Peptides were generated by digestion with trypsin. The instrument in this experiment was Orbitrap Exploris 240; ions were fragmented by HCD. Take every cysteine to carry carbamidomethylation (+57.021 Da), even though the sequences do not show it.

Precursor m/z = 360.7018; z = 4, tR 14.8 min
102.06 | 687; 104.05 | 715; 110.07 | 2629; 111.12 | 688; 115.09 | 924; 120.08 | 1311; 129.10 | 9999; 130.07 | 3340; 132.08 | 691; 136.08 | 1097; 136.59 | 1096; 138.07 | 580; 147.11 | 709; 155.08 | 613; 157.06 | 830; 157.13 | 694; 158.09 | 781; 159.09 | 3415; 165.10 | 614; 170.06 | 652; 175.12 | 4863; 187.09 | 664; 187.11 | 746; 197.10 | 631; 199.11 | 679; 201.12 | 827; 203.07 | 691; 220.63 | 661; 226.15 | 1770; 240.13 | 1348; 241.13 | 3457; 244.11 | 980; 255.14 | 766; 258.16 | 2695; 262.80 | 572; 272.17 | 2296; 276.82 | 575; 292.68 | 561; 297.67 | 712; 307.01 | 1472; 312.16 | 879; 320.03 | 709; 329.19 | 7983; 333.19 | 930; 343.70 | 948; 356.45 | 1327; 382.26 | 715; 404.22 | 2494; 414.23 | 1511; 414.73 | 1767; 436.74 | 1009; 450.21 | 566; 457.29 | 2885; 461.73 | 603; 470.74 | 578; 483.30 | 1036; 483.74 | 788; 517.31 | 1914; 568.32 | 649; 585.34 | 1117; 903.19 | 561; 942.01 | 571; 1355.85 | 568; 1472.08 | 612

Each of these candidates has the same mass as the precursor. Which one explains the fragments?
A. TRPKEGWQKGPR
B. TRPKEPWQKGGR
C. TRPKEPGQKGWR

Option A. Match counts for b and y ions: 11 for A, 5 for B and 5 for C.

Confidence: 99%
Peak identities:
329.19  y3
175.12  y1
241.13  b2-NH3
159.09  immonium W
457.29  y4
258.16  b2
272.17  y2
226.15  PK internal
414.73  y7 2+
356.45  parent-NH3 4+
585.34  y5
136.59  y2 2+
483.30  b4
244.11  GW internal
312.16  y3-NH3
483.74  b8-NH3 2+
158.09  y1-NH3
255.14  y2-NH3
382.26  RPK internal
297.67  b5-H2O 2+
102.06  immonium E
220.63  y4-NH3 2+
568.32  y5-NH3
165.10  y3 2+
155.08  GP internal
470.74  y8-NH3 2+
276.82  y7 3+